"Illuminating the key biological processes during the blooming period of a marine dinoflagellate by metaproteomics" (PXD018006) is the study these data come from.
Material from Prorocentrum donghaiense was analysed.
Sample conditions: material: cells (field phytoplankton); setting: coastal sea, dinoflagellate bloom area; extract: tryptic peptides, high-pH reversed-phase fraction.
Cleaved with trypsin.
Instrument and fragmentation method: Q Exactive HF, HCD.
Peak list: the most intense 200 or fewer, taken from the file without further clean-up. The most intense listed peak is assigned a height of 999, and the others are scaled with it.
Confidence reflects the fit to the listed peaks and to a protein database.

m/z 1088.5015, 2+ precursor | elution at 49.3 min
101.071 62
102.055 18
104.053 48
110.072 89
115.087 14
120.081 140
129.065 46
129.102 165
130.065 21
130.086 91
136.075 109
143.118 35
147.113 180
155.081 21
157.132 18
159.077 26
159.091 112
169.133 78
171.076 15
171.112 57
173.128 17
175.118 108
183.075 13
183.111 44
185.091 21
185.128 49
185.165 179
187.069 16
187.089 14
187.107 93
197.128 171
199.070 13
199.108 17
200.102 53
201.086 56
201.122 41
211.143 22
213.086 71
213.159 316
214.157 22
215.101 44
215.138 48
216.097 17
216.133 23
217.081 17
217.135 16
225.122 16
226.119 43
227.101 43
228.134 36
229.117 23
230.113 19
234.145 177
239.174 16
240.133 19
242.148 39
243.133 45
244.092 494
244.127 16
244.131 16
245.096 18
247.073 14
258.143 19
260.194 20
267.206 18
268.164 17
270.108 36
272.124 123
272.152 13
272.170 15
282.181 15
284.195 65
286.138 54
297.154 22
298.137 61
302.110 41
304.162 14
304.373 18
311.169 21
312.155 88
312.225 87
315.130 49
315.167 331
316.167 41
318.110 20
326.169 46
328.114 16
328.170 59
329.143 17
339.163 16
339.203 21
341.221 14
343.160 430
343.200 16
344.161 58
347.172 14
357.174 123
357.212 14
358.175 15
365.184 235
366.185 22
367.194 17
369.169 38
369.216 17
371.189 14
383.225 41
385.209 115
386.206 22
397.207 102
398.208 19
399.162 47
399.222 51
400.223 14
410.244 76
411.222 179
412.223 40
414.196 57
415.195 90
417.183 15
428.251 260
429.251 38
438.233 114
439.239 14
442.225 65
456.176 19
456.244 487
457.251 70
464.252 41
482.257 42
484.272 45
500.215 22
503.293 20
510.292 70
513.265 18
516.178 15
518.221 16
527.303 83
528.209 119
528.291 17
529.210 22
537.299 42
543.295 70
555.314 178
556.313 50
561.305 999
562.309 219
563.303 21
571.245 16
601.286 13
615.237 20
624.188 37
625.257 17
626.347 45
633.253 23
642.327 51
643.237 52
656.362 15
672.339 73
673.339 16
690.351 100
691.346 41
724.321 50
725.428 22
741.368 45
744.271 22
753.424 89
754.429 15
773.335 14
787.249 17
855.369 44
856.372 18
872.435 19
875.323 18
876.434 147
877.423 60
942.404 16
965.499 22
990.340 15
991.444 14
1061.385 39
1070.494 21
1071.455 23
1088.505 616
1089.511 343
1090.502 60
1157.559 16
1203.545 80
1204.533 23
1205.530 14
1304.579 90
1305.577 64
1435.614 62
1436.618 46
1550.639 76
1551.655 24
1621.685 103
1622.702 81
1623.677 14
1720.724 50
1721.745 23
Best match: AGDVLVADMTDPDWEPVMSK 99%
Mods: none | Molecular formula: C94H146N22O33S2 | Bonds covered: 17 of 19 | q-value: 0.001 | Measured neutral mass: 2174.988 Da | Order not fixed by the main ion series: A1-G2, D11-P12
Peak identities: 561.31 -> y5, 1088.51 -> precursor(2+), 244.09 -> b3, 456.24 -> b5, 343.16 -> b4, 315.17 -> a4, 213.16 -> int(VL), 428.25 -> a5, 365.18 -> y3, 562.31 -> y5 iso1, 147.11 -> y1, 185.17 -> int(VL-CO), 555.31 -> b6, 234.15 -> y2, 197.13 -> int(PV), 129.10 -> y1-H2O, 876.43 -> y7, 272.12 -> int(GDV), 528.21 -> int(PDWE), 385.21 -> int(GDVL), 438.23 -> b5-H2O, 159.09 -> Imm-W, 1621.69 -> y14, 690.35 -> y6, 187.11 -> int(DV-CO), 130.09 -> y1-NH3, 1304.58 -> y11, 312.23 -> int(VLV), 1622.70 -> y14 iso1, 1203.55 -> y10, 169.13 -> int(PV-CO), 1550.64 -> y13, 672.34 -> y6-H2O, 213.09 -> int(DP), 543.30 -> y5-H2O, 457.25 -> b5 iso1, 284.20 -> int(LVA), 1305.58 -> y11 iso1, 101.07 -> a2, 1435.61 -> y12, 328.17 -> int(PVM), 344.16 -> b4 iso1, 171.11 -> int(VA), 286.14 -> int(VAD), 399.22 -> int(LVAD), 1720.72 -> y15, 556.31 -> b6 iso1, 104.05 -> Imm-M, 326.17 -> int(EPV), 1436.62 -> y12 iso1, 129.07 -> b2, 626.35 -> b7, 741.37 -> b8, 215.10 -> int(DV), 227.10 -> int(EP), 537.30 -> b6-H2O, 316.17 -> a4 iso1, 464.25 -> y4, 429.25 -> a5 iso1, 143.12 -> int(VA-CO), 159.08 -> int(AD-CO), 1551.66 -> y13 iso1, 216.13 -> y2-H2O, 529.21 -> int(PDWE) iso1, 366.19 -> y3 iso1, 185.09 -> int(DP-CO), 1070.49 -> b11-H2O, 318.11 -> int(ADM), 245.10 -> b3 iso1, 102.06 -> Imm-E, 216.10 -> a3, 217.08 -> int(TD), 625.26 -> int(PDWEP), 199.11 -> int(EP-CO), 187.07 -> int(AD), 328.11 -> int(DPD), 673.34 -> y6-H2O iso1, 439.24 -> b5-H2O iso1, 400.22 -> int(LVAD) iso1, 991.44 -> y8, 247.07 -> int(DM), 347.17 -> y3-H2O, 199.07 -> int(TD-H2O)